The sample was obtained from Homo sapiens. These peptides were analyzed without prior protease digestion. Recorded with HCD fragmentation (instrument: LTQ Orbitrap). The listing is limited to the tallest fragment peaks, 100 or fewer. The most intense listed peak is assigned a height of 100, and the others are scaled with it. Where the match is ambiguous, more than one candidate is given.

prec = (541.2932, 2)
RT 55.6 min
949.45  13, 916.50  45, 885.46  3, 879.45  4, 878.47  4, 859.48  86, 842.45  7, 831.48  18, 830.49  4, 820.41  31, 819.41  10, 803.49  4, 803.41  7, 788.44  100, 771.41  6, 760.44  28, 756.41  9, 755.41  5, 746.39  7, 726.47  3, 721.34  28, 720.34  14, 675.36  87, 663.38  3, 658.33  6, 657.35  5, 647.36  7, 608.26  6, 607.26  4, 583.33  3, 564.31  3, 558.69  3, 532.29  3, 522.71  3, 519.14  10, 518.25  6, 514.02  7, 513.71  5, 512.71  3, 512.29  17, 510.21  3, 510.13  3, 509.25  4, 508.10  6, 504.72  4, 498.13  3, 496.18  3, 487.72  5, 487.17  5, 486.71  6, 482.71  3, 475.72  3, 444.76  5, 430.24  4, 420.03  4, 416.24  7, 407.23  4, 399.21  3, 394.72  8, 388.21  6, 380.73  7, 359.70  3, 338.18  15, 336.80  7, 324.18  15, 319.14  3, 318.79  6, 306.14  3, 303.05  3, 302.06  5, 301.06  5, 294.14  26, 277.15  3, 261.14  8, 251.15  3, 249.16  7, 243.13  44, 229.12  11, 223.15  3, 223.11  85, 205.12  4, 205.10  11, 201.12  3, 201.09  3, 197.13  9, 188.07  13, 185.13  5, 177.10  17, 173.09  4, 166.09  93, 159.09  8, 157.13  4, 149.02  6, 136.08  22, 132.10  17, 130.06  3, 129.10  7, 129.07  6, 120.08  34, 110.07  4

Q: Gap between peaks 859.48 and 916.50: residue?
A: For a gap of 57.02, the match is glycine (G), with residue mass 57.02.

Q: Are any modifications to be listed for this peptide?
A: No modification to report.

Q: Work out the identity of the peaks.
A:
- y1 +F, 166.09
- y2 +G, 223.11
- y3 +A, 294.14
- y4 +I, 407.23
- b3 +QRN, 399.21
- b4 +L, 512.29
- b5 +Y, 675.36
- b5^2, 338.18
- b6 +I, 788.44
- b6^2, 394.72
- b7 +A, 859.48
- b7^2, 430.24
- b8 +G, 916.50
- y2-18, 205.10
- b5-18, 657.35
- b5-17, 658.33
- b6-17, 771.41
- b7-17, 842.45
- a5, 647.36
- a6, 760.44
- a7, 831.48
- prec-18^2, 532.29
- internal AG, 129.07
- internal IA-28, 157.13
- internal IA, 185.13
- internal LY-28, 249.16
- internal LY, 277.15
- imm F, 120.08
- imm Y, 136.08

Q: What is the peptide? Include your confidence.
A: QRNLYIAGF (confident)